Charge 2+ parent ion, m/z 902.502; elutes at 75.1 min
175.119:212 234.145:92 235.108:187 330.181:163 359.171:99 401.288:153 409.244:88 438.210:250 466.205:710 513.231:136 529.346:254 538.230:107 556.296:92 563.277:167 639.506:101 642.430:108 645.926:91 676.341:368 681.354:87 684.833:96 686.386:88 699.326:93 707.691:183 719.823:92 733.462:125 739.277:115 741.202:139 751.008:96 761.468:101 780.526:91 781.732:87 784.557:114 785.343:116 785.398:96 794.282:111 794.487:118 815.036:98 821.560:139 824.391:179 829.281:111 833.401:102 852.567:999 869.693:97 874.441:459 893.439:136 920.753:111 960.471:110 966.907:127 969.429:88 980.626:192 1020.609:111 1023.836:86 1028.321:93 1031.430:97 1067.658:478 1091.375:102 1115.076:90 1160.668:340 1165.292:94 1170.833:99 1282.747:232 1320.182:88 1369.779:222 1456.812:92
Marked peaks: y1+ = 175.12, y3+ = 401.29, y4+ = 529.35, y5+ = 642.43, y7+ = 852.57, y8+ = 980.63, y9+ = 1067.66, y11+ = 1282.75, y12+ = 1369.78, y13+ = 1456.81, b3-H2O+ = 330.18
Possible sequences:
  LSFSSSQSQPLLQILR, secure, 99%
Matched intensity: 30%; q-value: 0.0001; Stretches of unproven order: L1-F3, S6-Q7, P10-L11

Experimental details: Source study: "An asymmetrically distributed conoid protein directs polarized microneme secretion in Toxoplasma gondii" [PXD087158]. Sample species: Toxoplasma gondii ME49. The sample: extract: streptavidin enrichment of biotinylated proteins, in-gel tryptic digest. Enzyme used for proteolysis: trypsin.